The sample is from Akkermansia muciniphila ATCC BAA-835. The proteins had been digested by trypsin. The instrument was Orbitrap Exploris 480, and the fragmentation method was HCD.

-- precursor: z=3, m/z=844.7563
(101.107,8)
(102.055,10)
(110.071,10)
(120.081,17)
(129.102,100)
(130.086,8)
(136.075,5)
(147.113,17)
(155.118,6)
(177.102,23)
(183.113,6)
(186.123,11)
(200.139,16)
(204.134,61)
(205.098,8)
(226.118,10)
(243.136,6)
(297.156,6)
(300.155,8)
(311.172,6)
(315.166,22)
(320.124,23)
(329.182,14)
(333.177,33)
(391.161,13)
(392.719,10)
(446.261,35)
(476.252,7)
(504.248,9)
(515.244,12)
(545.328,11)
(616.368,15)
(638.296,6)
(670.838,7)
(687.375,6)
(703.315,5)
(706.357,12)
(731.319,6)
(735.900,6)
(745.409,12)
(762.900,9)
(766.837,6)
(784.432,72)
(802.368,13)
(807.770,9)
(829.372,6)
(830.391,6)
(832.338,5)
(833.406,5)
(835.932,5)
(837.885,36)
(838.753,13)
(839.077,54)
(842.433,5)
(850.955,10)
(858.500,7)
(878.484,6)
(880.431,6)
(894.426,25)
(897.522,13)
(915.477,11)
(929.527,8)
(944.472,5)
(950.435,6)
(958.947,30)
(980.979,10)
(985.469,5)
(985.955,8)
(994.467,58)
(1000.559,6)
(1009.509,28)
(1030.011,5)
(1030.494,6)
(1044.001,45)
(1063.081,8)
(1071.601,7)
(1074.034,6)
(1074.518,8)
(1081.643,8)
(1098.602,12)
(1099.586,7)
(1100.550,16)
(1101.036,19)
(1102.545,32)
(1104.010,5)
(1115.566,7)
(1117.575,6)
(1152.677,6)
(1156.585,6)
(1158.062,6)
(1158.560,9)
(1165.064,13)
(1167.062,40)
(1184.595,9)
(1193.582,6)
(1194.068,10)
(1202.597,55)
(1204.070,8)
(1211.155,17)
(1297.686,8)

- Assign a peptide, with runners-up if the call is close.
  KAEGEGMEMVGRGEAAAIEAVLEGK
Assignment confidence: 99%
Competing matches: nothing close

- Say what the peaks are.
  147.113  y1
204.134  y2
333.177  y3
446.261  y4
545.328  y5
616.368  y6
745.409  y7
858.500  y8
929.527  y9
1000.559  y10
1071.601  y11
735.900  y15^2
850.955  y17^2
915.477  y18^2
980.979  y19^2
1009.509  y20^2
1074.034  y21^2
1102.545  y22^2
1167.062  y23^2
1202.597  y24^2
200.139  b2
329.182  b3
515.244  b5
703.315  b7
832.338  b8
638.296  b12^2
731.319  b14^2
766.837  b15^2
802.368  b16^2
837.885  b17^2
894.426  b18^2
958.947  b19^2
994.467  b20^2
1044.001  b21^2
1100.550  b22^2
1165.064  b23^2
1193.582  b24^2
129.102  y1-H2O
130.086  y1-NH3
186.123  y2-H2O
315.166  y3-H2O
842.433  y17-NH3^2
1158.062  y23-H2O^2
1158.560  y23-NH3^2
1194.068  y24-NH3^2
183.113  b2-NH3
311.172  b3-H2O
829.372  b17-NH3^2
950.435  b19-NH3^2
985.469  b20-H2O^2
985.955  b20-NH3^2
101.107  a1
838.753  parent-H2O^3
839.077  parent-NH3^3
243.136  IE internal
300.155  EAV internal
102.055  immonium E
Likely co-fragmented peptide: GFDALINQNLSRESLAAPQAGDVVHQLSHAAIIPSSLQPR/5 at m/z 845.05, with b2 205.098, b3 320.124, b4 391.161, b5 504.248, y6 687.375, y7 784.432, y8 897.522, y10 1081.643, y11 1152.677